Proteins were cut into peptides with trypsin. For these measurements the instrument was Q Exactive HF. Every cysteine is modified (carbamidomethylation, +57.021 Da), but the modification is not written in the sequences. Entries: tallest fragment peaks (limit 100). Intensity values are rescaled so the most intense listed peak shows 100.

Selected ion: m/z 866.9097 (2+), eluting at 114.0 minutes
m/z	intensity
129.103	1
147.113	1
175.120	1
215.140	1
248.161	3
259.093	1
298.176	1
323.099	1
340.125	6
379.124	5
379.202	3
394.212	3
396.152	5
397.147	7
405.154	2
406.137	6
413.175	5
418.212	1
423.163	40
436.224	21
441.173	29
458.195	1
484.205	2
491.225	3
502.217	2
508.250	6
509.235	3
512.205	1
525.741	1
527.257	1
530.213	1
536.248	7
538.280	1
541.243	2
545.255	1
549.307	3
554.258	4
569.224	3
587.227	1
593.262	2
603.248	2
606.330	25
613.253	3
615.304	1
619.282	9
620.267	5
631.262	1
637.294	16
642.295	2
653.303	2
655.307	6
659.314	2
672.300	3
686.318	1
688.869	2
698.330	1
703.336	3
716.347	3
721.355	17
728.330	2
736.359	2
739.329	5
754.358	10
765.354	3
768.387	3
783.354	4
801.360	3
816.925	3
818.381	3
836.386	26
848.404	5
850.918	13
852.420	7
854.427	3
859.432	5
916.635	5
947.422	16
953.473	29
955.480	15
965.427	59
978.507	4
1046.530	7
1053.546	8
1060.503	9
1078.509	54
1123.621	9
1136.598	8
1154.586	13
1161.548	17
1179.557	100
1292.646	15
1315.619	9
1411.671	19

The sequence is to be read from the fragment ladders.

The uncharged mass of the precursor at m/z 866.9097 (2+) is 1731.805 Da.

From the C-terminus, the y series, with water plus one proton (19.018) as its origin:
y1 147.113: +128.095 = K
y2 248.161: +101.048 = T
y3 379.202: +131.041 = M
y4 436.224: +57.022 = G
y5 549.307: +113.083 = L/I
y6 606.330: +57.023 = G
y7 721.355: +115.025 = D
y8 836.386: +115.031 = D
y9 965.427: +129.041 = E
y10 1078.509: +113.082 = L/I
y11 1179.557: +101.048 = T
y12 1292.646: +113.089 = L/I
Difference between MH+ and the last y ion: 440.17 = a stretch that the mass alone does not identify

b ladder, starting at 1.007 for a proton, read from the N-terminus:
b? 340.125: +339.118 = a stretch that the mass alone does not identify
b? 441.173: +101.048 = T
b? 554.258: +113.085 = L/I
b? 655.307: +101.049 = T
b? 768.387: +113.080 = L/I

Result: [gap 339.118]TLTLEDDGLGMTK, incomplete where a mass is shown. I and L are not distinguished.

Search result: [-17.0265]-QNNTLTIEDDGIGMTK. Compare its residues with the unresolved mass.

[-17.0265]-QNN accounts for the 339.118 gap (calc. 339.118).
Calculated mass 1731.799 Da; observed 1731.805 Da.

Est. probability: 99%
Peak annotations: y(1) at 147.113, y(2) at 248.161, y(3) at 379.202, y(4) at 436.224, y(5) at 549.307, y(6) at 606.330, y(7) at 721.355, y(8) at 836.386, y(9) at 965.427, y(10) at 1078.509, y(11) at 1179.557, y(12) at 1292.646, b(3) at 340.125, b(4) at 441.173, b(5) at 554.258, b(6) at 655.307, b(7) at 768.387, y(1)-18 at 129.103, y(4)-18 at 418.212, y(8)-18 at 818.381, y(9)-18 at 947.422, y(10)-18 at 1060.503, y(11)-18 at 1161.548, b(3)-17 at 323.099, b(4)-18 at 423.163, b(5)-18 at 536.248, b(6)-18 at 637.294, internal TL at 215.140